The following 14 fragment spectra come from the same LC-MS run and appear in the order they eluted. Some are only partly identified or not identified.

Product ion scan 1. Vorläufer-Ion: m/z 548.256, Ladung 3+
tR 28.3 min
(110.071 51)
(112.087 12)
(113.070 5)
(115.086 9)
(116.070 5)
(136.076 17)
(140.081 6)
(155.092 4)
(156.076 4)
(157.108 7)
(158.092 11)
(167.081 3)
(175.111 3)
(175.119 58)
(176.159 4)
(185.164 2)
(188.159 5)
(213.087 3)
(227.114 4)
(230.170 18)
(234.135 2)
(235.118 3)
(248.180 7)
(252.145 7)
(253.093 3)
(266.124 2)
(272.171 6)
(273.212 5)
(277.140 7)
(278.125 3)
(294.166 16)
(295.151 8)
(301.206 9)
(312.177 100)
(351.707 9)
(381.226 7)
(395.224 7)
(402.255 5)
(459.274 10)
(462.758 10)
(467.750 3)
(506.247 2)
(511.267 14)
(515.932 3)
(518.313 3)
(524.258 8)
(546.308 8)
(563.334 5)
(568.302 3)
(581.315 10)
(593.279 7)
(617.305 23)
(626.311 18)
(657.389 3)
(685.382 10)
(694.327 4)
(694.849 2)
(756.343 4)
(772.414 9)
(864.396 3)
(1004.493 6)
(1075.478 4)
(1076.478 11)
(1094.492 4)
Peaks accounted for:
175.119 y1+
312.177 y2+
524.258 y4+
301.206 b1+
402.255 b2+
459.274 b3+
546.308 b4+
351.707 b5++
395.224 b6++
157.108 y1-H2O+
158.092 y1-NH3+
294.166 y2-H2O+
295.151 y2-NH3+
506.247 y4-H2O+
593.279 y5-H3PO4+
756.343 y6-H3PO4+
685.382 b5-NH3+
772.414 b6-NH3+
467.750 b7-H2O++
511.267 b8-H3PO4++
617.305 b10-H3PO4++
273.212 a1+
518.313 a4+
213.087 int. PD
253.093 int. DH
110.071 immonium H
112.087 immonium R-NH3
136.076 immonium Y
230.170 cleaved tag
Hits: {"[TMT6plex]-ATGSRSYS[Phospho]PDHR": "very strong, 99%"}

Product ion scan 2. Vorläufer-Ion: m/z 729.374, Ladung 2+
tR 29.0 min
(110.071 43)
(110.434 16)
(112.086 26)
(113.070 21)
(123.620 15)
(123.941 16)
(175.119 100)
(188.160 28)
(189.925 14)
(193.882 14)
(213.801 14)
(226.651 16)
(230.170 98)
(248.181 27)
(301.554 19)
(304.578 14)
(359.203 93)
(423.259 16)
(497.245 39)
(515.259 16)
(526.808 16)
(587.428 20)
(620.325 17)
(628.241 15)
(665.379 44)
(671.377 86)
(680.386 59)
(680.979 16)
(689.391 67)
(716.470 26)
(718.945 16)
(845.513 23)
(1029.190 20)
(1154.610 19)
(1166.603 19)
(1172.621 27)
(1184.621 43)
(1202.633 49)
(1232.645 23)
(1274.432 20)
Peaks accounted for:
175.119 y1+
359.203 y3+
587.428 b1+
716.470 b2+
845.513 b3+
515.259 y5-H3PO4+
680.386 parent-H3PO4++
112.086 immonium R-NH3
230.170 cleaved tag
Hits: {"[TMT6plex]-K[TMT6plex]EESS[Phospho]PSR": "strong, 85%", "[TMT6plex]-K[TMT6plex]EES[Phospho]SPSR": "very weak, 10%"}
The doubt is over which residue is modified.

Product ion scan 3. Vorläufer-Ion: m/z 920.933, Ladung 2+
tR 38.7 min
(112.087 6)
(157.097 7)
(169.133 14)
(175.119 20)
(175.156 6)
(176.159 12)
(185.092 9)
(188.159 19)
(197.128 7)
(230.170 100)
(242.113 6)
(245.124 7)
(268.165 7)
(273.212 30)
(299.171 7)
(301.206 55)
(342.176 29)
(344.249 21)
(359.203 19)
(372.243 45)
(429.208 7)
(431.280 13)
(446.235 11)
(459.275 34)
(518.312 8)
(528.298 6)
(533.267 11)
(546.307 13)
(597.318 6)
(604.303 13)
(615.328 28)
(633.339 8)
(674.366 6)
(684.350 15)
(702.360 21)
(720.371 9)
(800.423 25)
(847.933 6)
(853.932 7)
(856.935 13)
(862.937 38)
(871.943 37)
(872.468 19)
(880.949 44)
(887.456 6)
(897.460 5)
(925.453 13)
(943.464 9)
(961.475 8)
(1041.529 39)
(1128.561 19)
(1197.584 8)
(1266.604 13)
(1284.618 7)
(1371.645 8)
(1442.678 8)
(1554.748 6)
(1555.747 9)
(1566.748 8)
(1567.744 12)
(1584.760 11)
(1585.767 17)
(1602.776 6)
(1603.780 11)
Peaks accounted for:
175.119 y1+
359.203 y3+
446.235 y4+
533.267 y5+
604.303 y6+
800.423 y8+
887.456 y9+
1041.529 y11+
301.206 b1+
372.243 b2+
459.275 b3+
546.307 b4+
633.339 b5+
245.124 y2-NH3+
342.176 y3-NH3+
429.208 y4-NH3+
1197.584 y13-H3PO4+
1284.618 y14-H3PO4+
1371.645 y15-H3PO4+
1442.678 y16-H3PO4+
528.298 b4-H2O+
615.328 b5-H2O+
702.360 b6-H3PO4+
943.464 b9-H3PO4+
273.212 a1+
344.249 a2+
431.280 a3+
518.312 a4+
871.943 parent-H3PO4++
157.097 int. SP-CO
169.133 int. PV-CO
185.092 int. SP
197.128 int. PV
242.113 int. PGS
268.165 int. PVA
112.087 immonium R-NH3
230.170 cleaved tag
Hits: {"[TMT6plex]-AASSSS[Phospho]PGSPVASSPSR": "moderate, 75%", "[TMT6plex]-AASSS[Phospho]SPGSPVASSPSR": "very weak, 20%"}
The doubt is over which residue is modified.

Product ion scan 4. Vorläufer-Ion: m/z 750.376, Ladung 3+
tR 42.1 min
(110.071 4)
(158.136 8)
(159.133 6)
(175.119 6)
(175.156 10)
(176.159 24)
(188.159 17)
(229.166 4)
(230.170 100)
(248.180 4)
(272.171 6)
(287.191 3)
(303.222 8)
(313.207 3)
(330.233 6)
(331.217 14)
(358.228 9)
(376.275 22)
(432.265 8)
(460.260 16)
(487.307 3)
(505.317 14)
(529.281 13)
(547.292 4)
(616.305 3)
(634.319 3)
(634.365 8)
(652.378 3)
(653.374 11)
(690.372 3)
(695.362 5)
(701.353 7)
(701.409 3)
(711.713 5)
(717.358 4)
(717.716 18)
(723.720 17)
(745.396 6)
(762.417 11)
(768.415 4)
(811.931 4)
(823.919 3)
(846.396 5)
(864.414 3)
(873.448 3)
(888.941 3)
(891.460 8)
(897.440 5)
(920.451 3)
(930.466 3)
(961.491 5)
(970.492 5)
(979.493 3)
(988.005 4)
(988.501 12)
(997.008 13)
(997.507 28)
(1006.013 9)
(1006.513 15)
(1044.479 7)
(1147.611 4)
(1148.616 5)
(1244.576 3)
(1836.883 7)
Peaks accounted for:
376.275 y1+
505.317 y2+
634.365 y3+
762.417 y4+
891.460 y5+
653.374 y7++
331.217 b1+
460.260 b2+
547.292 b3+
634.319 b4+
487.307 y2-H2O+
745.396 y4-NH3+
873.448 y5-H2O+
529.281 b3-H2O+
717.358 b5-H3PO4+
846.396 b6-H3PO4+
695.362 b9-H3PO4++
823.919 b11-H3PO4++
303.222 a1+
432.265 a2+
717.716 parent-H3PO4+++
230.170 cleaved tag
Hits: {"[TMT6plex]-TESST[Phospho]EGK[TMT6plex]EQEEK[TMT6plex]": "weak, 50%", "[TMT6plex]-TESS[Phospho]TEGK[TMT6plex]EQEEK[TMT6plex]": "very weak, 25%", "[TMT6plex]-TES[Phospho]STEGK[TMT6plex]EQEEK[TMT6plex]": "very weak, 20%"}
The doubt is over which residue is modified.

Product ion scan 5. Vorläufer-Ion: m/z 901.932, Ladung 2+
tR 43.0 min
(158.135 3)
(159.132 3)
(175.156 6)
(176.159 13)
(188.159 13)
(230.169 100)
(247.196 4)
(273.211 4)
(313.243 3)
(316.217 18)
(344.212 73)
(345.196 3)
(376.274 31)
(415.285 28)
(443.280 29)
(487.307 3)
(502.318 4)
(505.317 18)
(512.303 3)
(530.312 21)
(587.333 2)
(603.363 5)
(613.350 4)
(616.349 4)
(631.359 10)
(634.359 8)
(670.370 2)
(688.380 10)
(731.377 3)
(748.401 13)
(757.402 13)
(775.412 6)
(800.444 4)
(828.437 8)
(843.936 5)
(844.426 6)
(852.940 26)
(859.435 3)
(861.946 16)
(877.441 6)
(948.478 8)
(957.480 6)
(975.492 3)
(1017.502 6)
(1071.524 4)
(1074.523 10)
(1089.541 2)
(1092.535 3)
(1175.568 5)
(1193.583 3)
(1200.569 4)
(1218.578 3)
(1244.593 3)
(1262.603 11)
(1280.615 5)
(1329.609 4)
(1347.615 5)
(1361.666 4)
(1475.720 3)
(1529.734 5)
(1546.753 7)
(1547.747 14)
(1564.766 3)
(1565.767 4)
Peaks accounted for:
376.274 y1+
505.317 y2+
634.359 y3+
748.401 y4+
877.441 y5+
948.478 y6+
344.212 b1+
443.280 b2+
530.312 b3+
631.359 b4+
688.380 b5+
487.307 y2-H2O+
616.349 y3-H2O+
731.377 y4-NH3+
859.435 y5-H2O+
1017.502 y7-H3PO4+
1074.523 y8-H3PO4+
1175.568 y9-H3PO4+
1262.603 y10-H3PO4+
1361.666 y11-H3PO4+
512.303 b3-H2O+
613.350 b4-H2O+
670.370 b5-H2O+
757.402 b6-H3PO4+
828.437 b7-H3PO4+
957.480 b8-H3PO4+
1071.524 b9-H3PO4+
1200.569 b10-H3PO4+
1329.609 b11-H3PO4+
316.217 a1+
415.285 a2+
502.318 a3+
603.363 a4+
852.940 parent-H3PO4++
230.169 cleaved tag
Hits: {"[TMT6plex]-NVSTGS[Phospho]AENEEK[TMT6plex]": "very strong, 99%"}

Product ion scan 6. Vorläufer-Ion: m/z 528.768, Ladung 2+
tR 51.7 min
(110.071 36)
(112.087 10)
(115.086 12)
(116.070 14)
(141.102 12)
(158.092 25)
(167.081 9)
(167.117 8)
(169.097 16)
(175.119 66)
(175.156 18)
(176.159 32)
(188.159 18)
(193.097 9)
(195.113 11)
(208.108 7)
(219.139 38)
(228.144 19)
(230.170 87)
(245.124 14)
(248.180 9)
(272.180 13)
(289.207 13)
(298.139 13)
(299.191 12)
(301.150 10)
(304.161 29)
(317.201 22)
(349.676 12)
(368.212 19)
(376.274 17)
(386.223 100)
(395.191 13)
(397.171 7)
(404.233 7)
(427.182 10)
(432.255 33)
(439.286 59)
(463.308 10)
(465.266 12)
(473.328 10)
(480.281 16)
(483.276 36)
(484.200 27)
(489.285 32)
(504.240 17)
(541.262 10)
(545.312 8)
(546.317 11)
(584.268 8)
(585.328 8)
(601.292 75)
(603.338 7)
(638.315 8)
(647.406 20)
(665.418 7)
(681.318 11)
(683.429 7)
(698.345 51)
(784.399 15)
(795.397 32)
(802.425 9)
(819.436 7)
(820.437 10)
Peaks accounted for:
175.119 y1+
317.201 b1+
698.345 b4+
795.397 b5+
158.092 y1-NH3+
245.124 y2-NH3+
289.207 a1+
112.087 immonium R-NH3
230.170 cleaved tag
Hits: {"[TMT6plex]-STS[Phospho]LPSR": "very weak, 20%", "[TMT6plex]-S[Phospho]TSLPSR": "very weak, 20%", "[TMT6plex]-STSLPS[Phospho]R": "very weak, 15%", "[TMT6plex]-ST[Phospho]SLPSR": "very weak, 15%"}
The doubt is over which residue is modified.

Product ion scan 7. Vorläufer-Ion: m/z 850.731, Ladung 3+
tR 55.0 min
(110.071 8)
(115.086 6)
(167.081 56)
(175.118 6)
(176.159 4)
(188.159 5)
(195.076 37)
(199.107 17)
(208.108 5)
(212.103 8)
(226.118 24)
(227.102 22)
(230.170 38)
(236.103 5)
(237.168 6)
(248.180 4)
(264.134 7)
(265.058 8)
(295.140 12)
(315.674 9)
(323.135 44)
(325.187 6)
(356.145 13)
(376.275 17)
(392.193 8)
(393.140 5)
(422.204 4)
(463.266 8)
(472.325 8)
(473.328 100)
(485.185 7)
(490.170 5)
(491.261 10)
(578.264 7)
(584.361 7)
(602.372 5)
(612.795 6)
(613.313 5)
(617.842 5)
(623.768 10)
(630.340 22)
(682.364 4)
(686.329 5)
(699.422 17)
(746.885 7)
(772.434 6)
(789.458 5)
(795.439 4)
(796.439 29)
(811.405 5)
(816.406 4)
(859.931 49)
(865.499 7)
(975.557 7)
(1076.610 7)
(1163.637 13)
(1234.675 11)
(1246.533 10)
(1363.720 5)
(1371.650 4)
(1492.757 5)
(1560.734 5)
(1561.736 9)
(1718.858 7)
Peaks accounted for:
376.275 y1+
473.328 y2+
237.168 y2++
789.458 y4+
975.557 y6+
1076.610 y7+
1163.637 y8+
1234.675 y9+
617.842 y9++
1363.720 y10+
682.364 y10++
1492.757 y11+
746.885 y11++
811.405 y12++
1718.858 y13+
859.931 y13++
772.434 y4-NH3+
323.135 b3-H3PO4+
325.187 int. PQV
356.145 int. PEE
485.185 int. PEEE
230.170 cleaved tag
Hits: {"[Acetyl]-S[Phospho]NPSPQVPEEEASTSVC[Carbamidomethyl]RPK[TMT6plex]": "weak, 60%", "[Acetyl]-SNPS[Phospho]PQVPEEEASTSVC[Carbamidomethyl]RPK[TMT6plex]": "very weak, 35%"}
The doubt is over which residue is modified.

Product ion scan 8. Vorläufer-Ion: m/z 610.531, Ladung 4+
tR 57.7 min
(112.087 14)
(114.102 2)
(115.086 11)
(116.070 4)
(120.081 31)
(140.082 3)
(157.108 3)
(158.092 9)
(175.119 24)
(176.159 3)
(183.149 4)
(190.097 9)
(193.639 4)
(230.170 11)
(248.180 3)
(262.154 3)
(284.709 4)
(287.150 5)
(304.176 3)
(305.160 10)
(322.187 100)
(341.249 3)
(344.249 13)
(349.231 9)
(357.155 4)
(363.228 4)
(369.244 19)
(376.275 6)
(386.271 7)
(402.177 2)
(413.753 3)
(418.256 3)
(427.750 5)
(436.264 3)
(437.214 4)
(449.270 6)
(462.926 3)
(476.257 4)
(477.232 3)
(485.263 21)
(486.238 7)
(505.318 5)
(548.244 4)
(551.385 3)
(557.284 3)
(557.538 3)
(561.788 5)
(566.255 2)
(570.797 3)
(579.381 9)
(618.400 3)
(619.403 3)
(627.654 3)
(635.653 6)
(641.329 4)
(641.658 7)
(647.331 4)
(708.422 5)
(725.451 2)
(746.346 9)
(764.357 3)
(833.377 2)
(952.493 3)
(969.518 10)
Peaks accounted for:
175.119 y1+
322.187 y2+
437.214 y3+
566.255 y4+
386.271 b1+
193.639 b1++
725.451 b4+
363.228 b4++
427.750 b5++
969.518 b6+
485.263 b6++
157.108 y1-H2O+
158.092 y1-NH3+
304.176 y2-H2O+
305.160 y2-NH3+
548.244 y4-H2O+
746.346 y6-H3PO4+
579.381 b3-NH3+
708.422 b4-NH3+
952.493 b6-NH3+
476.257 b6-H2O++
112.087 immonium R-NH3
120.081 immonium F
230.170 cleaved tag
Hits: {"[TMT6plex]-RPLEEDFRRS[Phospho]PT[Phospho]EDFR": "very strong, 99%"}

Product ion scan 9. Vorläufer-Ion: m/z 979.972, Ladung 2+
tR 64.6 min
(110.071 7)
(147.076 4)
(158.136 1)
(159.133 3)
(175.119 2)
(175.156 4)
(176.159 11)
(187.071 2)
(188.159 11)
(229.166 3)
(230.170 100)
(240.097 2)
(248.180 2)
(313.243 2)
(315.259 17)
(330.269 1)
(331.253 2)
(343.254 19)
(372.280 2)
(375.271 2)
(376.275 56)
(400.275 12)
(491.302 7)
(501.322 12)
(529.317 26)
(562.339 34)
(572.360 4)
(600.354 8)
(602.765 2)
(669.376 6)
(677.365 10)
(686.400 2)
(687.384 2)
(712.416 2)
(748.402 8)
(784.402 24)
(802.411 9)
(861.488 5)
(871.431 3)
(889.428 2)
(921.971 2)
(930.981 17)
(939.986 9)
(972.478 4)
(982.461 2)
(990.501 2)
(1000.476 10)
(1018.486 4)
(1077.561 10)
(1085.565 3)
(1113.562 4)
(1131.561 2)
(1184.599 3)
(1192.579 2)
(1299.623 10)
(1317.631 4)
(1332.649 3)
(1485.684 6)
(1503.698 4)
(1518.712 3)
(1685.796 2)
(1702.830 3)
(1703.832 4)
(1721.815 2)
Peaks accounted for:
376.275 y1+
491.302 y2+
562.339 y3+
677.365 y4+
748.402 y5+
861.488 y6+
1077.561 y8+
1192.579 y9+
343.254 b1+
400.275 b2+
529.317 b3+
600.354 b4+
1332.649 y11-H3PO4+
1518.712 y13-H3PO4+
669.376 b5-H3PO4+
784.402 b6-H3PO4+
871.431 b7-H3PO4+
1000.476 b8-H3PO4+
1113.562 b9-H3PO4+
1184.599 b10-H3PO4+
1299.623 b11-H3PO4+
1485.684 b13-H3PO4+
315.259 a1+
372.280 a2+
501.322 a3+
572.360 a4+
930.981 parent-H3PO4++
187.071 int. GE
230.170 cleaved tag
Hits: {"[TMT6plex]-LGEAS[Phospho]DSELADADK[TMT6plex]": "moderate, 70%", "[TMT6plex]-LGEASDS[Phospho]ELADADK[TMT6plex]": "very weak, 25%"}
The doubt is over which residue is modified.

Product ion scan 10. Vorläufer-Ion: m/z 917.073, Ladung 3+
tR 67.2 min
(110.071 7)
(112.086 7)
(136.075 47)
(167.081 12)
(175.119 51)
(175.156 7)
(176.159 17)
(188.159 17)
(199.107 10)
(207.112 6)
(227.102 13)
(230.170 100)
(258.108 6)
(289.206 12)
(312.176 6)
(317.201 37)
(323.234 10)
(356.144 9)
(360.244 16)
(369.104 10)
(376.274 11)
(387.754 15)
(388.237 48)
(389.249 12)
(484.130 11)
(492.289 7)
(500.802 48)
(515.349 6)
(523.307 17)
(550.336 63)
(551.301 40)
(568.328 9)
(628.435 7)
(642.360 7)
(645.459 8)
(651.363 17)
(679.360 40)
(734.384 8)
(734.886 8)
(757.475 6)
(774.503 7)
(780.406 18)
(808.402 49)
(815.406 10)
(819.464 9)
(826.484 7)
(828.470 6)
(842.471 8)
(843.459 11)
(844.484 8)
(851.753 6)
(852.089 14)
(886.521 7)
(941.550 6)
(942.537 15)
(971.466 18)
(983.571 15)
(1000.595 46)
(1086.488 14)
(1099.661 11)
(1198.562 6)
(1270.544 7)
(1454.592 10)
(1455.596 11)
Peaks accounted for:
175.119 y1+
645.459 y3+
323.234 y3++
774.503 y4+
387.754 y4++
1000.595 y6+
500.802 y6++
1099.661 y7+
550.336 y7++
317.201 b1+
388.237 b2+
551.301 b3+
679.360 b4+
808.402 b5+
971.466 b6+
1086.488 b7+
515.349 y2-NH3+
628.435 y3-NH3+
757.475 y4-NH3+
886.521 y5-NH3+
983.571 y6-NH3+
492.289 y6-NH3++
642.360 y9-H3PO4++
1270.544 b9-H3PO4+
289.206 a1+
360.244 a2+
523.307 a3+
651.363 a4+
780.406 a5+
199.107 int. PE-CO
227.102 int. PE
258.108 int. QE
356.144 int. PEE
826.484 int. PEELK[TMT6plex]
112.086 immonium R-NH3
136.075 immonium Y
230.170 cleaved tag
Hits: {"[TMT6plex]-SAYQEYDS[Phospho]DS[Phospho]DVPEELK[TMT6plex]R": "very strong, 99%"}

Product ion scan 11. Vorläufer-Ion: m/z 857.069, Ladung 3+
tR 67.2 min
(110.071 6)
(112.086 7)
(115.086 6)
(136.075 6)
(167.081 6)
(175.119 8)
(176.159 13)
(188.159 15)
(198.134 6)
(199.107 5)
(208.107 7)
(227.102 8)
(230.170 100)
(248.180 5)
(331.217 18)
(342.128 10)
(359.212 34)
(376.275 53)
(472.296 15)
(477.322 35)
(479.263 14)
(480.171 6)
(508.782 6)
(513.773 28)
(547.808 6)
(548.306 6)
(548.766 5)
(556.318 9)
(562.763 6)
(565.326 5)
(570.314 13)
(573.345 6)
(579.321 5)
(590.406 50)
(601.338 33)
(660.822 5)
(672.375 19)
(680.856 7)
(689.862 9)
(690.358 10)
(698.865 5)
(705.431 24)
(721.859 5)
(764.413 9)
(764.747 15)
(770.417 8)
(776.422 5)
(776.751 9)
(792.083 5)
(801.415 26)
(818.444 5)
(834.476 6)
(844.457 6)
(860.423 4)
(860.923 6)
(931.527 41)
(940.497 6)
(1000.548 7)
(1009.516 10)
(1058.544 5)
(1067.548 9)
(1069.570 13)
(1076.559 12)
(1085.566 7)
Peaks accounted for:
376.275 y1+
477.322 y2+
590.406 y3+
705.431 y4+
834.476 y5+
931.527 y6+
359.212 b1+
472.296 b2+
601.338 b3+
672.375 b4+
801.415 b5+
479.263 b6++
562.763 b7++
1000.548 y7-H3PO4+
940.497 b6-NH3+
513.773 b7-H3PO4++
570.314 b8-H3PO4++
331.217 a1+
573.345 a3+
199.107 int. PE-CO
227.102 int. PE
342.128 int. PED
112.086 immonium R-NH3
230.170 cleaved tag
Hits: {"[TMT6plex]-ELEAERS[Phospho]LM[Oxidation]SS[Phospho]PEDLTK[TMT6plex]": "strong, 85%", "[TMT6plex]-ELEAERS[Phospho]LM[Oxidation]S[Phospho]SPEDLTK[TMT6plex]": "very weak, 10%"}
The doubt is over which residue is modified.

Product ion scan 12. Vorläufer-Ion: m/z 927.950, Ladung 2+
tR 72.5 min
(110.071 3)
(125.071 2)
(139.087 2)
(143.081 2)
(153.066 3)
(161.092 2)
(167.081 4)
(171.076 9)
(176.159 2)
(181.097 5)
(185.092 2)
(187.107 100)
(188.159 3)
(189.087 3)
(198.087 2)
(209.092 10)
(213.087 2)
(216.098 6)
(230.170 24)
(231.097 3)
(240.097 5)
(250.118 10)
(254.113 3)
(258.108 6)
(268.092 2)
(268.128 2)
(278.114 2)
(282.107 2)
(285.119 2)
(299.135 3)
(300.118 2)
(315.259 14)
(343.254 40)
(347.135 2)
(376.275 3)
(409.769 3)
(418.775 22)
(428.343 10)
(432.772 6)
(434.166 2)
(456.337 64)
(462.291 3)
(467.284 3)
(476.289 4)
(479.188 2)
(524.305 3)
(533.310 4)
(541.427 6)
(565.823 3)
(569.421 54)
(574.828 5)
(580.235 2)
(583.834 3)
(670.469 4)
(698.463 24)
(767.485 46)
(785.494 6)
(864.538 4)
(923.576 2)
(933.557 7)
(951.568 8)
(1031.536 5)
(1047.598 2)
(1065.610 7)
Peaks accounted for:
187.107 y2+
343.254 b1+
456.337 b2+
569.421 b3+
698.463 b4+
767.485 b5-H3PO4+
864.538 b6-H3PO4+
951.568 b7-H3PO4+
1031.536 b7-H2O+
1065.610 b8-H3PO4+
315.259 a1+
428.343 a2+
541.427 a3+
670.469 a4+
161.092 int. TS-CO
167.081 int. PS-H2O
171.076 int. TS-H2O
185.092 int. PS
189.087 int. TS
198.087 int. NT-H2O
213.087 int. TE-H2O
216.098 int. NT
231.097 int. TE
299.135 int. PSN
230.170 cleaved tag
Hits: {"[TMT6plex]-LIIES[Phospho]PSNTSSTEPA": "strong, 95%"}

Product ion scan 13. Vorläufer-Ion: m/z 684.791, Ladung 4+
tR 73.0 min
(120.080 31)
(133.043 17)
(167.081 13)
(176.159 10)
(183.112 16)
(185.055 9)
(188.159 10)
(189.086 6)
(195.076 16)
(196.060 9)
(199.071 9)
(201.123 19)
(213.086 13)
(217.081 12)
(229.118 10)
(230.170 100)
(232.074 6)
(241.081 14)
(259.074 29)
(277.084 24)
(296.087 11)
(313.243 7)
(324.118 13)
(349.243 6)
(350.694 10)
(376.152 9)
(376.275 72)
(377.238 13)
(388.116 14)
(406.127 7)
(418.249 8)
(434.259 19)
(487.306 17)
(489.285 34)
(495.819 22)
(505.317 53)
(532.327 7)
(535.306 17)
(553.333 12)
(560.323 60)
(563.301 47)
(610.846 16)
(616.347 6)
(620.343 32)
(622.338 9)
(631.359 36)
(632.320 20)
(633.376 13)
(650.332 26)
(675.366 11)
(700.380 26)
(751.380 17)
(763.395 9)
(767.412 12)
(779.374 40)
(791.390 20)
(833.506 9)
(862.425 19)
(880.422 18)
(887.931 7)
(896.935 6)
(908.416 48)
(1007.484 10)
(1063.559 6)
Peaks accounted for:
376.275 y1+
505.317 y2+
620.343 y3+
767.412 y4+
418.249 b2+
489.285 b3+
560.323 b4+
631.359 b5+
791.390 b6+
862.425 b7+
487.306 y2-H2O+
532.327 a4+
763.395 a6+
120.080 immonium F
133.043 immonium C(cam)
230.170 cleaved tag
Hits: {"[TMT6plex]-TSAAAC[Carbamidomethyl]AVT[Phospho]DLS[Phospho]DDSDFDEK[TMT6plex]": "weak, 50%", "[TMT6plex]-TSAAAC[Carbamidomethyl]AVTDLS[Phospho]DDS[Phospho]DFDEK[TMT6plex]": "very weak, 25%", "[TMT6plex]-TSAAAC[Carbamidomethyl]AVT[Phospho]DLSDDS[Phospho]DFDEK[TMT6plex]": "very weak, 25%"}
The doubt is over which residue is modified.

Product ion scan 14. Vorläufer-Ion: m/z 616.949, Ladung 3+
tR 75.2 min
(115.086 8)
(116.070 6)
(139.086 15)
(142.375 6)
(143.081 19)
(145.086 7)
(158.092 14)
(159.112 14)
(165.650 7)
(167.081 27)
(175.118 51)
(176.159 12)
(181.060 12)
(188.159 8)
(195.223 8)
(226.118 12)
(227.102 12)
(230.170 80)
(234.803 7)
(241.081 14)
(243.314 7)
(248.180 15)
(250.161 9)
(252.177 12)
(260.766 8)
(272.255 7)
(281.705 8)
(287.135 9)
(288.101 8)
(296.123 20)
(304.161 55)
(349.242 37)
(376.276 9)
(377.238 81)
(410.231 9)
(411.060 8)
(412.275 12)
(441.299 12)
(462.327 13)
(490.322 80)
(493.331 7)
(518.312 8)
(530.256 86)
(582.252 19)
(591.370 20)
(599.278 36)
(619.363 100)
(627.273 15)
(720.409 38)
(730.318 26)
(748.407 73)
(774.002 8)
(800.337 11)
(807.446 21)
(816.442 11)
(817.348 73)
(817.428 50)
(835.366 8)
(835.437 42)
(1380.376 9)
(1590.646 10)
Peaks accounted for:
175.118 y1+
304.161 y2+
530.256 y4+
377.238 b1+
490.322 b2+
619.363 b3+
748.407 b4+
835.437 b5+
158.092 y1-NH3+
287.135 y2-NH3+
599.278 y5-H3PO4+
730.318 y6-H3PO4+
817.348 y7-H3PO4+
817.428 b5-H2O+
349.242 a1+
462.327 a2+
591.370 a3+
720.409 a4+
807.446 a5+
227.102 int. PE
230.170 cleaved tag
Hits: {"[TMT6plex]-FLEESVSMS[Phospho]PEER": "very strong, 99%"}

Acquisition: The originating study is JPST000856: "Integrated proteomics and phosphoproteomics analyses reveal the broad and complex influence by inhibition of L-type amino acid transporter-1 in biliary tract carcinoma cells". This sample is of Homo sapiens origin. Experimental condition: strain: KKU-100; material: biliary tract cancer cells; extract: IMAC phosphopeptide enrichment. Protease used: trypsin. Spectrometer: Q Exactive.